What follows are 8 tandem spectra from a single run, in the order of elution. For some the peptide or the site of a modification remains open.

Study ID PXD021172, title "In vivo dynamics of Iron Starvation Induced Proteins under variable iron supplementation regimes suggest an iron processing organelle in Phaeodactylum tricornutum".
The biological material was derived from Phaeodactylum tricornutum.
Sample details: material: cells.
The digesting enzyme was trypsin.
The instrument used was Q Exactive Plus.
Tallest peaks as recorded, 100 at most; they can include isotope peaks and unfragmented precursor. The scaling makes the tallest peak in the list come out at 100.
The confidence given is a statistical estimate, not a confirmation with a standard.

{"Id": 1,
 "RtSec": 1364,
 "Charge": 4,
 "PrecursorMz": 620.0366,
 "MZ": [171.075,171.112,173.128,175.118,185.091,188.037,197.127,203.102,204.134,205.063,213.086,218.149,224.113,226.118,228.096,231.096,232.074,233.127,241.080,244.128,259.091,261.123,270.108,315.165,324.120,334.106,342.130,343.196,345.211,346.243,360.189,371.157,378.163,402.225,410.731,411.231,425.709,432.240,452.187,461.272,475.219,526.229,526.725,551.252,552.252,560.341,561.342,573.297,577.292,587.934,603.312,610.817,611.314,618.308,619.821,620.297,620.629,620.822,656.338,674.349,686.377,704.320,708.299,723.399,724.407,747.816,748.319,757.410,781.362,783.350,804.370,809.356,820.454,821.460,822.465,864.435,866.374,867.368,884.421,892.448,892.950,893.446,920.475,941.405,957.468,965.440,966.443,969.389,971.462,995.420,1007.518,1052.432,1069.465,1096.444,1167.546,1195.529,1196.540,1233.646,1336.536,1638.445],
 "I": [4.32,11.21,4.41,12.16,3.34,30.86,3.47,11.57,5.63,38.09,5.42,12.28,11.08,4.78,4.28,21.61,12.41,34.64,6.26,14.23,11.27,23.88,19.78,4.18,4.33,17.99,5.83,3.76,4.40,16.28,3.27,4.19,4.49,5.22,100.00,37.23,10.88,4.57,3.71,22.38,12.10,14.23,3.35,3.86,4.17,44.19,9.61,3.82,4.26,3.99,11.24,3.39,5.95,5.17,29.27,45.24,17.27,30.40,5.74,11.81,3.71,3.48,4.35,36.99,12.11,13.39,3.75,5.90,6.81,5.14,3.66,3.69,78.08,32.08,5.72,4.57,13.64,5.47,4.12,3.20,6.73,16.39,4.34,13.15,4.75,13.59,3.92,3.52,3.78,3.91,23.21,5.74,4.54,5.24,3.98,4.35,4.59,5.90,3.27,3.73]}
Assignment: GM(ox)EETEGTNAAHGEAGVPYVDKAK (high)
Fragment annotation: 205.063 (b2), 218.149 (y2), 270.108 (b3-CH4SO), 315.165 (int. DKA), 334.106 (b3), 343.196 (int. VDK), 346.243 (y3), 360.189 (int. VPY), 378.163 (int. YVD), 410.731 (y7++), 411.231 (y7++ iso1), 461.272 (y4), 475.219 (int. PYVD), 560.341 (y5), 561.342 (y5 iso1), 603.312 (int. PYVDK), 674.349 (int. PYVDKA), 723.399 (y6), 724.407 (y6 iso1), 820.454 (y7), 821.460 (y7 iso1), 822.465 (y7 iso2), 864.435 (y17++), 892.950 (y18++), 957.468 (y19++), 1233.646 (y12)

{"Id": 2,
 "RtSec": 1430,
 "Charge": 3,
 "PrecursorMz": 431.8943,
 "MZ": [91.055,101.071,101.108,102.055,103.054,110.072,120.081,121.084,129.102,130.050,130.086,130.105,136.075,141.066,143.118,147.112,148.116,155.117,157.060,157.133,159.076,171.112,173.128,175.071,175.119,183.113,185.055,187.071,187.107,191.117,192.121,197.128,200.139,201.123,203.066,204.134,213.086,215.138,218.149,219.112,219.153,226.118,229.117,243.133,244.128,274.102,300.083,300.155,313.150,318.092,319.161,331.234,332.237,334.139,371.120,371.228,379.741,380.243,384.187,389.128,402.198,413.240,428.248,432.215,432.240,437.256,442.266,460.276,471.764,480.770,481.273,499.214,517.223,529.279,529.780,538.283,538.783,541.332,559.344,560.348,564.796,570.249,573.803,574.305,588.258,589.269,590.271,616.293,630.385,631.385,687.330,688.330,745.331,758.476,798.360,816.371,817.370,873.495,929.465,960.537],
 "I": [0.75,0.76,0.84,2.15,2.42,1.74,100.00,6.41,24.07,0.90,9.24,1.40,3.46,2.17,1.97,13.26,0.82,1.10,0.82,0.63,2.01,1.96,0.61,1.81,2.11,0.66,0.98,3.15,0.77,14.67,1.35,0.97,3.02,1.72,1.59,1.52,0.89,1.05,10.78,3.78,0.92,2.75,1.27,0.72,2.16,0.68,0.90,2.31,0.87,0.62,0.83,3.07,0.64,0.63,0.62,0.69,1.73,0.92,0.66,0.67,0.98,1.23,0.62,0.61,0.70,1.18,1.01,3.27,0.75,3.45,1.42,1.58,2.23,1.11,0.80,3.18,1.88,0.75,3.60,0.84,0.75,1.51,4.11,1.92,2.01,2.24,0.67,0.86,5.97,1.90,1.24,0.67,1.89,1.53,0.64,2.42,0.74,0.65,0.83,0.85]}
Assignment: FADSDKAVEIAK (high)
Fragment annotation: 101.108 (imm K), 102.055 (imm E), 120.081 (imm F), 121.084 (imm F iso1), 129.102 (y1-H2O), 130.086 (y1-NH3), 130.105 (y1-H2O iso1), 143.118 (int. AV-CO), 147.112 (y1), 148.116 (y1 iso1), 159.076 (int. AD-CO), 171.112 (int. AV), 175.071 (int. DS-CO), 185.055 (int. DS-H2O), 187.071 (int. AD), 191.117 (a2), 192.121 (a2 iso1), 200.139 (y2-H2O), 201.123 (y2-NH3), 203.066 (int. DS), 215.138 (int. EI-CO), 218.149 (y2), 219.112 (b2), 219.153 (y2 iso1), 229.117 (int. VE), 243.133 (int. EI), 244.128 (int. DK), 274.102 (int. ADS), 300.083 (int. DSD-H2O), 300.155 (int. AVE), 318.092 (int. DSD), 331.234 (y3), 332.237 (y3 iso1), 334.139 (b3), 371.228 (y7-NH3++), 379.741 (y7++), 380.243 (y7++ iso1), 389.128 (int. ADSD), 402.198 (int. SDKA), 413.240 (int. AVEI), 428.248 (y8-H2O++), 437.256 (y8++), 442.266 (y4-H2O), 460.276 (y4), 471.764 (y9-H2O++), 480.770 (y9++), 481.273 (y9++ iso1), 529.279 (y10-H2O++), 529.780 (y10-H2O++ iso1), 538.283 (y10++), 538.783 (y10++ iso1), 541.332 (y5-H2O), 559.344 (y5), 560.348 (y5 iso1), 564.796 (y11-H2O++), 573.803 (y11++), 574.305 (y11++ iso1), 630.385 (y6), 631.385 (y6 iso1), 758.476 (y7), 873.495 (y8), 960.537 (y9)

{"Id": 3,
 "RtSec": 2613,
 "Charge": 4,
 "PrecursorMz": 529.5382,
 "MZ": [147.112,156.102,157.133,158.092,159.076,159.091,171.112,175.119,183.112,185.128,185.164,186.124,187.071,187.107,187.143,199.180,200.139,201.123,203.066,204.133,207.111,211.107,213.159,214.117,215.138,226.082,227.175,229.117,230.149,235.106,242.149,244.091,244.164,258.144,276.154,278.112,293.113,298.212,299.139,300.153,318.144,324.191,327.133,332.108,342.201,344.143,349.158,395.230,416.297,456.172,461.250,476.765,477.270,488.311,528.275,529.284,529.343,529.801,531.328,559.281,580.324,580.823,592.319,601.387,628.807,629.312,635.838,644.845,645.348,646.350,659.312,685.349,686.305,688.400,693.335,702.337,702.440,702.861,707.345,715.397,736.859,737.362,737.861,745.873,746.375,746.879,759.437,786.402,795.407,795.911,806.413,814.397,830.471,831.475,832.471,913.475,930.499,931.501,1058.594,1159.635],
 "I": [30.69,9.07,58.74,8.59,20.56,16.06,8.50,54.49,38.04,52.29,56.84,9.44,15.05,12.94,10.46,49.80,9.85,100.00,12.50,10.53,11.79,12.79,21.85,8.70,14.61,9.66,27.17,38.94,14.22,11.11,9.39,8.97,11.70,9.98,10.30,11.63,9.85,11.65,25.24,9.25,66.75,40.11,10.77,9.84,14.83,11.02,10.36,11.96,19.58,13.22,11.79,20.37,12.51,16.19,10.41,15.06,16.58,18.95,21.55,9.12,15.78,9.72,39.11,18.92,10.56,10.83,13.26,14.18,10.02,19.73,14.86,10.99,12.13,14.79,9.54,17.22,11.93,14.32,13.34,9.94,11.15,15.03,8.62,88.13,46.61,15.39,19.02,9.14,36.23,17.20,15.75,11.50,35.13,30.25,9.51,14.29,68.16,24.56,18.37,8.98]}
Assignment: EVLALVSDETKGNIDDKIR (high)
Fragment annotation: 158.092 (y1-NH3), 175.119 (y1), 200.139 (y3-NH3++), 201.123 (a2), 211.107 (b2-H2O), 229.117 (b2), 298.212 (int. LAL), 324.191 (b3-H2O), 332.108 (int. SDE), 342.201 (b3), 344.143 (int. IDD), 395.230 (b4-H2O), 416.297 (y3), 531.328 (y4), 580.324 (y10++), 580.823 (y10++ iso1), 635.838 (y11-H2O++), 644.845 (y11++), 645.348 (y11++ iso1), 646.350 (y5), 737.362 (y13-NH3++), 737.861 (y13-NH3++ iso1), 745.873 (y13++), 746.375 (y13++ iso1), 746.879 (y13++ iso2), 759.437 (y6), 786.402 (y14-H2O++), 795.407 (y14++), 795.911 (y14++ iso1), 913.475 (y8-NH3), 930.499 (y8), 931.501 (y8 iso1), 1058.594 (y9), 1159.635 (y10)
Looks chimeric with: YYEVILVDPNHPK (3+, m/z 529.61): 147.112 (y1), 244.164 (y2), 327.133 (b2), 456.172 (b3), 592.319 (y5), 707.345 (y6), 806.413 (y7)

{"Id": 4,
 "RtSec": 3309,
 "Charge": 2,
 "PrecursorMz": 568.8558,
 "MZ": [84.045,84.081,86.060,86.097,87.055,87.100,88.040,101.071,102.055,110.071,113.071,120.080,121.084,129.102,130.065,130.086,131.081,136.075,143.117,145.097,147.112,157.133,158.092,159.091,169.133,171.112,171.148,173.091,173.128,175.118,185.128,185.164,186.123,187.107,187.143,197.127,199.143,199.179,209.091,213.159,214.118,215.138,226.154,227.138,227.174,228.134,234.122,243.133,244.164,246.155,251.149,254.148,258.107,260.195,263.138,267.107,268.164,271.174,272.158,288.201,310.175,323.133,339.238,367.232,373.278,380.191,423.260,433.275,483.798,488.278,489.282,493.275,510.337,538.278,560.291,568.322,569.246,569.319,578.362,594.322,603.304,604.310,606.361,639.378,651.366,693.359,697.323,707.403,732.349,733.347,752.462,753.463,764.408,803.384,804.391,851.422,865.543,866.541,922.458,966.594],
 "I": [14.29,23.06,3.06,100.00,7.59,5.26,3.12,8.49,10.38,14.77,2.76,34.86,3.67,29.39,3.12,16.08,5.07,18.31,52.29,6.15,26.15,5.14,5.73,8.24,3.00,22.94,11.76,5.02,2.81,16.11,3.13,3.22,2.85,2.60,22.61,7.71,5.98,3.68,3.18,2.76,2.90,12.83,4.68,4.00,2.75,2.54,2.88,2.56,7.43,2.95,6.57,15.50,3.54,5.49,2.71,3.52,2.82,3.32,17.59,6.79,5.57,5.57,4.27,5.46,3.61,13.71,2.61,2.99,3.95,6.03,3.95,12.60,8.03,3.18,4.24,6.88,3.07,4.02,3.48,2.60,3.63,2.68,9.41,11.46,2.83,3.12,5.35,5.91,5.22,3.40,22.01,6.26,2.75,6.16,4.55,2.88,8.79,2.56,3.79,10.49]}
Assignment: GLTLLEHLIK (high)
Fragment annotation: 84.045 (imm E-H2O), 84.081 (imm K-NH3), 86.097 (imm L/I), 87.100 (imm L/I iso1), 102.055 (imm E), 110.071 (imm H), 129.102 (y1-H2O), 130.086 (y1-NH3), 143.117 (a2), 147.112 (y1), 171.112 (b2), 187.143 (int. LT-CO), 197.127 (int. LT-H2O), 199.179 (int. LL-CO), 215.138 (int. LT), 227.174 (int. LL), 243.133 (int. LE), 244.164 (a3), 251.149 (int. HL), 254.148 (b3-H2O), 260.195 (y2), 267.107 (int. EH), 272.158 (b3), 367.232 (b4-H2O), 373.278 (y3), 380.191 (int. LEH), 433.275 (y7++), 483.798 (y8++), 493.275 (int. LLEH), 510.337 (y4), 639.378 (y5), 752.462 (y6), 753.463 (y6 iso1), 865.543 (y7), 866.541 (y7 iso1), 966.594 (y8)
Looks chimeric with: VVSSTLVNVAEDAELR (3+, m/z 567.97): 175.118 (y1), 199.143 (b2), 288.201 (y2), 488.278 (y4), 603.304 (y5), 732.349 (y6), 803.384 (y7)

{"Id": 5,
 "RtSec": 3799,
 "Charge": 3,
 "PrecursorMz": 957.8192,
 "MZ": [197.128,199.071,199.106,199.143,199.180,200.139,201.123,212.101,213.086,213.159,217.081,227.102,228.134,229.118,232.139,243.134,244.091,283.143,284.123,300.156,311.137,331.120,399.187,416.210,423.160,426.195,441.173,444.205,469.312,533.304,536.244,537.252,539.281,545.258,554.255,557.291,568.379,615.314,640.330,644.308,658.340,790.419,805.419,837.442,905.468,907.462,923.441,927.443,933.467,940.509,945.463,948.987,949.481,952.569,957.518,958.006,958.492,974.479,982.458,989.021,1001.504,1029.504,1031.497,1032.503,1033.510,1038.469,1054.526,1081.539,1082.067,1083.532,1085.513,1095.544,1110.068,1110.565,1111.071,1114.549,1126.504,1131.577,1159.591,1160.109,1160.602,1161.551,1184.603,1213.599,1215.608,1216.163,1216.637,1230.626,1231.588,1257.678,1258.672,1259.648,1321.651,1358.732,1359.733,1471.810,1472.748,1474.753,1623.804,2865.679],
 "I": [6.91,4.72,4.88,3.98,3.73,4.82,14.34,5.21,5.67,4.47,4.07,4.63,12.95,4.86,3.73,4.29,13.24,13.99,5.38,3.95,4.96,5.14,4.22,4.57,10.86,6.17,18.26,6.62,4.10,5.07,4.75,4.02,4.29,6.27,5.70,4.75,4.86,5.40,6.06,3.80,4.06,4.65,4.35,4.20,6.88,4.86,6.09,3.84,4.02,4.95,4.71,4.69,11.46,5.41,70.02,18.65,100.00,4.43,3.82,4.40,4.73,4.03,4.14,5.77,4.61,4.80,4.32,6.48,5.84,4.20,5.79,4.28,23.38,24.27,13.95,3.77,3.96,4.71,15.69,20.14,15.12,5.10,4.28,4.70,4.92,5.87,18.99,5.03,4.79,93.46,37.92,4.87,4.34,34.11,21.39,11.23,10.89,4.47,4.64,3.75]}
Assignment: SDHTIVGWYTAPELFSDSRPGPVALR (low)
Fragment annotation: 399.187 (int. TAPE), 423.160 (b4-H2O), 441.173 (b4), 536.244 (b5-H2O), 554.255 (b5), 952.569 (y9), 1081.539 (y19++), 1110.068 (y20++), 1110.565 (y20++ iso1), 1111.071 (y20++ iso2), 1159.591 (y21++), 1216.163 (y22++), 1231.588 (b11), 1257.678 (y23-H2O++)

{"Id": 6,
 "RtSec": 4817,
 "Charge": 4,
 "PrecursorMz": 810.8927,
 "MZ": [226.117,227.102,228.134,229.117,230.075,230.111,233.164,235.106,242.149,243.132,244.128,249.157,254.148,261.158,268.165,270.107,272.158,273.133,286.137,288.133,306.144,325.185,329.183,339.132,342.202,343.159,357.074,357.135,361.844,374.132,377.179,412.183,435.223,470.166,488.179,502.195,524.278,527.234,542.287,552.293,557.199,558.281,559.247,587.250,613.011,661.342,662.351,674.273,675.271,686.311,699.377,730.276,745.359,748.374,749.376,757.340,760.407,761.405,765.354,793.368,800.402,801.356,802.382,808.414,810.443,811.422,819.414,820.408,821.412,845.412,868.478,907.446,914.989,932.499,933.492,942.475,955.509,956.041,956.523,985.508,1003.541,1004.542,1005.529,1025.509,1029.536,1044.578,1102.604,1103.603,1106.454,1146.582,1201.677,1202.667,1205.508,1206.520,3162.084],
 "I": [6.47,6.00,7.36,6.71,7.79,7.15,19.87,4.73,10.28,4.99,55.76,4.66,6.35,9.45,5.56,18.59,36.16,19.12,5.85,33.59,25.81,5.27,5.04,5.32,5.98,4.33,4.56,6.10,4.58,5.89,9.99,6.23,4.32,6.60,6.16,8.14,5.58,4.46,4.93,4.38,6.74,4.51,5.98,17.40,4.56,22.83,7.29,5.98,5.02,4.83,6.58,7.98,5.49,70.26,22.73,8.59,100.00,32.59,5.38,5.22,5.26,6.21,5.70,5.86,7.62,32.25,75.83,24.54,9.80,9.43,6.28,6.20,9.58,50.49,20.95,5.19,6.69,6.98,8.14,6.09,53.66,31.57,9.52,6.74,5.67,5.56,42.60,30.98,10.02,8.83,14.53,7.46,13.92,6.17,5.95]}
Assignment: ASFAPM(ox)EQGNGVFLSPDGSMVVAIASNC(cam)LVR (fairly high)
Fragment annotation: 233.164 (int. FL-CO), 235.106 (int. SF), 254.148 (int. IAS-H2O), 261.158 (int. FL), 270.107 (int. PDG), 272.158 (int. IAS), 288.133 (b3-H2O), 306.144 (b3), 377.179 (b4), 488.179 (int. PDGSM), 502.195 (int. PM(ox)EQ), 587.250 (int. PDGSMV), 661.342 (y5), 662.351 (y5 iso1), 686.311 (b7-CH4SO), 748.374 (y6), 749.376 (y6 iso1), 802.382 (y7-NH3), 819.414 (y7), 932.499 (y8), 985.508 (y9-H2O), 1003.541 (y9), 1004.542 (y9 iso1), 1102.604 (y10), 1103.603 (y10 iso1), 1106.454 (b11), 1201.677 (y11), 1205.508 (b12), 1206.520 (b12 iso1)

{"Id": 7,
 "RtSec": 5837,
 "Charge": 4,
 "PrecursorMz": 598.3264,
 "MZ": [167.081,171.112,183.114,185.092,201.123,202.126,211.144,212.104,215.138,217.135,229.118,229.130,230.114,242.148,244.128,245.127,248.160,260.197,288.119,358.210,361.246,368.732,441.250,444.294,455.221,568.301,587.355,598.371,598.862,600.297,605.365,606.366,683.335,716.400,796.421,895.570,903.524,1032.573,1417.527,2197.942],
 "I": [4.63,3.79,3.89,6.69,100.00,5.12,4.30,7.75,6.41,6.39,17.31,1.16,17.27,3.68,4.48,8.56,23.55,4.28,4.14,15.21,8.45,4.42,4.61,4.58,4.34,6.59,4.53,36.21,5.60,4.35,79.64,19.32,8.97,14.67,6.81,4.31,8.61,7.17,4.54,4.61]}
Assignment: DIGTAAATILTQTTEGLQPFLTK (fairly high)
Fragment annotation: 171.112 (int. IG), 201.123 (a2), 202.126 (a2 iso1), 212.104 (int. TQ-H2O), 215.138 (int. TI), 217.135 (int. PF-CO), 229.118 (b2), 230.114 (int. TQ), 242.148 (int. LQ), 244.128 (int. TAA), 245.127 (int. PF), 248.160 (y2), 288.119 (int. TEG), 358.210 (y6-H2O++), 361.246 (y3), 587.355 (y5-H2O), 600.297 (b7), 605.365 (y5), 606.366 (y5 iso1), 683.335 (b8-H2O), 716.400 (y6-NH3), 796.421 (b9-H2O), 903.524 (y8), 1032.573 (y9)

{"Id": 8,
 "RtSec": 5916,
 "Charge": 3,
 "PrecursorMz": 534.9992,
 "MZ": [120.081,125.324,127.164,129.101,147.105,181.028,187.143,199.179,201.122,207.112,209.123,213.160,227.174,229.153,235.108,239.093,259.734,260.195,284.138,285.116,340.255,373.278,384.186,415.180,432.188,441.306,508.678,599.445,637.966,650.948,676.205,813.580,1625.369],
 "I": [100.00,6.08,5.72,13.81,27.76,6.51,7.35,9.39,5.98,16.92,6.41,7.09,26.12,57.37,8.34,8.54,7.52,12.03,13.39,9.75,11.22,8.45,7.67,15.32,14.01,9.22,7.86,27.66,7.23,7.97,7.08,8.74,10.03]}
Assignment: FSNTVLQTLLILLK (fairly high)
Fragment annotation: 120.081 (imm F), 129.101 (y1-H2O), 187.143 (y3++), 199.179 (int. LL-CO), 201.122 (int. TV), 207.112 (a2), 213.160 (int. VL), 227.174 (int. LL), 235.108 (b2), 260.195 (y2), 340.255 (int. LLI), 373.278 (y3), 432.188 (b4-H2O), 441.306 (int. TLLI), 599.445 (y5), 813.580 (y7)